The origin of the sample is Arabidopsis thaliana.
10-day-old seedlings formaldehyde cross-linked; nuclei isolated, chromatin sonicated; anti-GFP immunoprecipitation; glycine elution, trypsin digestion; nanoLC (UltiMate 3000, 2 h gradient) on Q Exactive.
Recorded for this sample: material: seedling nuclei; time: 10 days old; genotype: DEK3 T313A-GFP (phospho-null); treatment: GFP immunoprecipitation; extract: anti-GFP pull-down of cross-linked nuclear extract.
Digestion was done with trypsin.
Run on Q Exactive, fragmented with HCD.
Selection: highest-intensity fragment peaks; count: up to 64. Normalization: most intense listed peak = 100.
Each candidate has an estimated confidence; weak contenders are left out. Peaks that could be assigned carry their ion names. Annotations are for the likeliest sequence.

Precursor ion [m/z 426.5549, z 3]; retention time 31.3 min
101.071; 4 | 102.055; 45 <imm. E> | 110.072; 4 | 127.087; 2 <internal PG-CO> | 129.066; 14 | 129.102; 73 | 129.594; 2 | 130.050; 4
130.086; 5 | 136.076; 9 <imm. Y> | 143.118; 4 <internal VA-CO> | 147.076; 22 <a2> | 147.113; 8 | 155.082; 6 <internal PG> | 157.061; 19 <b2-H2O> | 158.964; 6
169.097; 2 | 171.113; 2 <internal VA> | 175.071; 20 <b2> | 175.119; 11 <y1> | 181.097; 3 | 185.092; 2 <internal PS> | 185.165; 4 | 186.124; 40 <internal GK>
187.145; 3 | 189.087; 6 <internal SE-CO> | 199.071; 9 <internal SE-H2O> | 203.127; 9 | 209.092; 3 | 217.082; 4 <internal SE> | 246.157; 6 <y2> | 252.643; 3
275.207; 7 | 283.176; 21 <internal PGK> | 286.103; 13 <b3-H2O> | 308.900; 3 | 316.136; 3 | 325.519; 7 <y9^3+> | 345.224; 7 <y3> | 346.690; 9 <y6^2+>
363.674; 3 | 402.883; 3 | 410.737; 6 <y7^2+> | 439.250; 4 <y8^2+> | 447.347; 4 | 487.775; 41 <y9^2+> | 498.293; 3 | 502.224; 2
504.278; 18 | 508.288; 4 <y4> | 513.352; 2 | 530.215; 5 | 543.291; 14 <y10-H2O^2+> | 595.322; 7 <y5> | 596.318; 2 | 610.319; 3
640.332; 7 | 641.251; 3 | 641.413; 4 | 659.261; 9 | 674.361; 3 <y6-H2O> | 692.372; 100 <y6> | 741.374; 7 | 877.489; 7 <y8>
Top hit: SSEPGKPSYVAR
Est. probability: 99%
Chemical formula: C55H88N16O19
Explained intensity: 66%
Observed mass: 1276.643 Da
Order taken from the database: none